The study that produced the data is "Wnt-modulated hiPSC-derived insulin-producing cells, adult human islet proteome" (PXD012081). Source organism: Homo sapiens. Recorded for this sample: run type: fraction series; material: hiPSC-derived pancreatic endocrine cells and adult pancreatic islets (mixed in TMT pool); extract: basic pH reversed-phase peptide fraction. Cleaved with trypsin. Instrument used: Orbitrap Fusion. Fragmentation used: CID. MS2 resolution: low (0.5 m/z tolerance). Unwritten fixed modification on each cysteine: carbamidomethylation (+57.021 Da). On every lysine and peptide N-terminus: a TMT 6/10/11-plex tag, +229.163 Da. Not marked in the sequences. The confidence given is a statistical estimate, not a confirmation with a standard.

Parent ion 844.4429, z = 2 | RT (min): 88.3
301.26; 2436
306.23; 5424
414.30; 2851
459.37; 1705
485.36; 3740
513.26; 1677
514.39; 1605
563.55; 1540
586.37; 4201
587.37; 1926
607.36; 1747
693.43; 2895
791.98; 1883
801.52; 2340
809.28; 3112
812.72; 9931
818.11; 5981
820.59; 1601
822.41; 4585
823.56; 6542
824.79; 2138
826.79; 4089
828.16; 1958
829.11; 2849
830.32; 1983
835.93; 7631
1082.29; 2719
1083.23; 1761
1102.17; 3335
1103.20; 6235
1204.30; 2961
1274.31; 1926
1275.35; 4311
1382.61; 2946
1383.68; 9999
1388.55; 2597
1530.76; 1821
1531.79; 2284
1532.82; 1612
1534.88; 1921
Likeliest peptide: AIATPNQGVWDMR (confidence 0.99)
Modified residues: only the fixed ones | Error: -0.1 ppm | Intensity explained: 24% | Protein match: Protein argonaute-1 (AGO1, Q9UL18) | Position in protein: 424-436 | Taxon: Homo sapiens | Residues whose order the peaks leave open: P5-V9, W10-D11, M12-R13
Ion assignments:
| m/z | ion |
|---|---|
| 306.23 | y2 +MR |
| 607.36 | y4 +WD |
| 301.26 | b1 +A |
| 414.30 | b2 +I |
| 485.36 | b3 +A |
| 586.37 | b4 +T |
| 1382.61 | b11 |
| 835.93 | precursor-H2O 2+ |
| 587.37 | b4 isotope |